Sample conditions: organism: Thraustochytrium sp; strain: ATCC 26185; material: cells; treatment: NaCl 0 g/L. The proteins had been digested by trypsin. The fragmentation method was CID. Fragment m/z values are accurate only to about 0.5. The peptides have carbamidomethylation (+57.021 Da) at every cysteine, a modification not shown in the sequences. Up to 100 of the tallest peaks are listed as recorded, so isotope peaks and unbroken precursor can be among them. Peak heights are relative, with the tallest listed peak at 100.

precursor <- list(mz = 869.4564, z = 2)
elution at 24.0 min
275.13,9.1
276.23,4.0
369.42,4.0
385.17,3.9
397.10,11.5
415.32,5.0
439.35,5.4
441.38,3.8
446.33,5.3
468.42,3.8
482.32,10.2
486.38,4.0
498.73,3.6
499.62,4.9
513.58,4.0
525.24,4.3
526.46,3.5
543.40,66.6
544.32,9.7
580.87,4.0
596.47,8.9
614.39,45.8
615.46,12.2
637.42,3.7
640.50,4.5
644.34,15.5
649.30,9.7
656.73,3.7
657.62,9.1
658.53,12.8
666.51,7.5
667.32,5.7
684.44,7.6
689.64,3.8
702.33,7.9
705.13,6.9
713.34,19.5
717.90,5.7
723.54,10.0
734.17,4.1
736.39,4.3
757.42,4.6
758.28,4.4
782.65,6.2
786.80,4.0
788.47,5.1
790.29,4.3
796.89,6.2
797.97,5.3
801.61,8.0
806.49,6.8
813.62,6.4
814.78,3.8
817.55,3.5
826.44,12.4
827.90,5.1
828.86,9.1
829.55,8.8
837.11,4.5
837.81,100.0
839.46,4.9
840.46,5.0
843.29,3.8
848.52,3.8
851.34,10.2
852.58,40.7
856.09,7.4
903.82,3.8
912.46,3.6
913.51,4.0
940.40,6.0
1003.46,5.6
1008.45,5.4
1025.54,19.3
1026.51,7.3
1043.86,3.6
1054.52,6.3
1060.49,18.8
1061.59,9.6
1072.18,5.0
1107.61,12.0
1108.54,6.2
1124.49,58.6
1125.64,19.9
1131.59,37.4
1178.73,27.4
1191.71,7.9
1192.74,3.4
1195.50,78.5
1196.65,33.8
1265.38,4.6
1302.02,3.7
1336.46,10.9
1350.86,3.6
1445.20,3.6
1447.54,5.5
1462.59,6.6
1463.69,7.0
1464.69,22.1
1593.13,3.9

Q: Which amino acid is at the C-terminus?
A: Lysine (K).

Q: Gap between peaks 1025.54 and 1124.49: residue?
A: A difference of 98.95 is observed; it matches valine (V), residue mass 99.07.

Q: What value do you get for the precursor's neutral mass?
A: 1736.898 Da = 2 × (m/z − 1.00728).

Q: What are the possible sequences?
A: SALM[Oxidation]QHNNIVAPGIEK 99%

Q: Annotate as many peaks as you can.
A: 1195.50 (b11+); 543.40 (y5+); 1124.49 (b10+); 614.39 (y6+); 1196.65 (b11+ iso1); 1125.64 (b10+ iso1); 713.34 (y7+); 1025.54 (b9+); 826.44 (y8+); 615.46 (y6+ iso1); 1107.61 (b10-NH3+); 544.32 (y5+ iso1); 596.47 (y11++); 1191.71 (y11+); 1026.51 (b9+ iso1); 1054.52 (y10+); 1108.54 (b10-NH3+ iso1); 940.40 (y9+); 1008.45 (b9-NH3+); 446.33 (y4+); 525.24 (y5-H2O+); 912.46 (b8+); 1192.74 (y11+ iso1)

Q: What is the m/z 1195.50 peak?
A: It is b11+ at m/z 1195.50: the first 11 residues (SALMQHNNIVA), charge 1+.

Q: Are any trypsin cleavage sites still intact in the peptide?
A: None were missed.